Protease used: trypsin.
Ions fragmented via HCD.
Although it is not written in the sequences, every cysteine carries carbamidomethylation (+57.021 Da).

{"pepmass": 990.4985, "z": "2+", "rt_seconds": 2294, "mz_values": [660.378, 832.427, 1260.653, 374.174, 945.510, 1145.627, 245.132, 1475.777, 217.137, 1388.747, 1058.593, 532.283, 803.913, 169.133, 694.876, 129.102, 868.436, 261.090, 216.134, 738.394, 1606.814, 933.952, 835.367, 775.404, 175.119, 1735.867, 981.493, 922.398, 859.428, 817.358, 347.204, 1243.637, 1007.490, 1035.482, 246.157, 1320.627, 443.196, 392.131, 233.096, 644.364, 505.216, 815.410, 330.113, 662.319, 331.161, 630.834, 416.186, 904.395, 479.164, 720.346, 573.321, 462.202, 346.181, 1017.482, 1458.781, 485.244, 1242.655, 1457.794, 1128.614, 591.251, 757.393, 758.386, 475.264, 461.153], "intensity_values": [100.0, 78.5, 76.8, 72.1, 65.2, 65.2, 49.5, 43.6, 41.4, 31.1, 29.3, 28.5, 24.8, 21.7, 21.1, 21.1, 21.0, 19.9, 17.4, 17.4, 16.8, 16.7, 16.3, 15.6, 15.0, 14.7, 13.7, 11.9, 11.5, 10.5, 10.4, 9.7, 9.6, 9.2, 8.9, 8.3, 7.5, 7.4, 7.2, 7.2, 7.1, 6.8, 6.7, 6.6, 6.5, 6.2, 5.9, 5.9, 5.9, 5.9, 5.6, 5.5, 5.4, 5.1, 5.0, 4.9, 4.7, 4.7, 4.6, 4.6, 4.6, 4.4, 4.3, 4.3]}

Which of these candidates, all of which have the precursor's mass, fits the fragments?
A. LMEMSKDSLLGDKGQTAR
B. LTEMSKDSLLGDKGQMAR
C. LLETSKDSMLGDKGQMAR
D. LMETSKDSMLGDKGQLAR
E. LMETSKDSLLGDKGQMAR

LMEMSKDSLLGDKGQTAR, labeled A. Matched b and y ion counts: 31 for A, 3 for B, 3 for C, 9 for D and 9 for E.

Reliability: high, 99%
Peaks accounted for: {"175.12": "y1", "246.16": "y2", "347.20": "y3", "475.26": "y4", "532.28": "y5", "660.38": "y6", "775.40": "y7", "832.43": "y8", "945.51": "y9", "1058.59": "y10", "1145.63": "y11", "573.32": "y11++", "1260.65": "y12", "630.83": "y12++", "1388.75": "y13", "694.88": "y13++", "1475.78": "y14", "738.39": "y14++", "1606.81": "y15", "803.91": "y15++", "1735.87": "y16", "868.44": "y16++", "933.95": "y17++", "245.13": "b2", "374.17": "b3", "505.22": "b4", "720.35": "b6", "835.37": "b7", "922.40": "b8", "1035.48": "b9", "1320.63": "b12", "757.39": "y7-H2O", "1243.64": "y12-NH3", "859.43": "y16-H2O++", "817.36": "b7-H2O", "904.40": "b8-H2O", "1017.48": "b9-H2O", "217.14": "a2", "346.18": "a3", "1007.49": "a9", "981.49": "parent-H2O++", "216.13": "SK internal", "233.10": "ME-CO internal", "261.09": "ME internal", "331.16": "SKD internal", "392.13": "MEM internal", "462.20": "MSKD internal", "479.16": "MEMS internal"}